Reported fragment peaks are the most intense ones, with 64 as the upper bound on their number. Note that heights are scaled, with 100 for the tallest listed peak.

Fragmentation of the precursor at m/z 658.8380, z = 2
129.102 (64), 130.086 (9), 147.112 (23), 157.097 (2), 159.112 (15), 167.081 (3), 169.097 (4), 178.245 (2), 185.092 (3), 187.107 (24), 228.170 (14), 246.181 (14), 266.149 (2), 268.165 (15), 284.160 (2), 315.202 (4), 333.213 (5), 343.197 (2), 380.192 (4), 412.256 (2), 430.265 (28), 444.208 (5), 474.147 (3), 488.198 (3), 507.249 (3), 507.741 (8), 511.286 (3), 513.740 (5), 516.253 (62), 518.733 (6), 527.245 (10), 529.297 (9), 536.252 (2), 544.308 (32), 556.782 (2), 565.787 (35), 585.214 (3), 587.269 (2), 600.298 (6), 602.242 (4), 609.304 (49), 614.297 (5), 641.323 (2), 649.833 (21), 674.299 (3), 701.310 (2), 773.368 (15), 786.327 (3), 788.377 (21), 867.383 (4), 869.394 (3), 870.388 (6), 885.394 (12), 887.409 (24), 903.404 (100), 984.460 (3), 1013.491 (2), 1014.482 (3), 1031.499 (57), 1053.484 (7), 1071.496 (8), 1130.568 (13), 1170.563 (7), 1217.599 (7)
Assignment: VSVKDEDNPSVK, probability 99%
Modified residues: none
Share of listed intensity explained: 94%
Bond coverage: 10 of 11
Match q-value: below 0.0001
Observed mass: 1315.661 Da
Residues whose order the peaks leave open: E6-D7
Ions assigned:
129.102 64 y1-H2O
130.086 9 y1-NH3
147.112 23 y1
157.097 2 PS-CO internal
159.112 15 a2
167.081 3 PS-H2O internal
169.097 4 b2-H2O
178.245 2 n/a
185.092 3 PS internal
187.107 24 b2
228.170 14 y2-H2O
246.181 14 y2
266.149 2 PSV-H2O internal
268.165 15 b3-H2O
284.160 2 PSV internal
315.202 4 y3-H2O
333.213 5 y3
343.197 2 VKD internal
380.192 4 n/a
412.256 2 y4-H2O
430.265 28 y4
444.208 5 b8^2
474.147 3 DEDN internal
488.198 3 KDED internal
507.249 3 y9-H2O^2
507.741 8 y9-NH3^2
511.286 3 b5-H2O
513.740 5 n/a
516.253 62 y9^2
518.733 6 n/a
527.245 10 b10-H2O^2
529.297 9 b5
536.252 2 b10^2
544.308 32 y5
556.782 2 y10-H2O^2
565.787 35 y10^2
585.214 3 n/a
587.269 2 n/a
600.298 6 y11-H2O^2
602.242 4 n/a
609.304 49 y11^2
614.297 5 n/a
641.323 2 n/a
649.833 21 prec-H2O^2
674.299 3 n/a
701.310 2 n/a
773.368 15 b7
786.327 3 n/a
788.377 21 y7
867.383 4 n/a
869.394 3 b8-H2O
870.388 6 b8-NH3
885.394 12 y8-H2O
887.409 24 b8
903.404 100 y8
984.460 3 b9
1013.491 2 y9-H2O
1014.482 3 n/a
1031.499 57 y9
1053.484 7 b10-H2O
1071.496 8 b10
1130.568 13 y10
1170.563 7 b11
1217.599 7 y11

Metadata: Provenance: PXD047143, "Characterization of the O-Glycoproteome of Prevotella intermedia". Source organism: Prevotella intermedia ATCC 25611 = DSM 20706. Sample details: strain: ATCC 25611. Peptides were generated by digestion with trypsin. The instrument in this experiment was Orbitrap Fusion Lumos.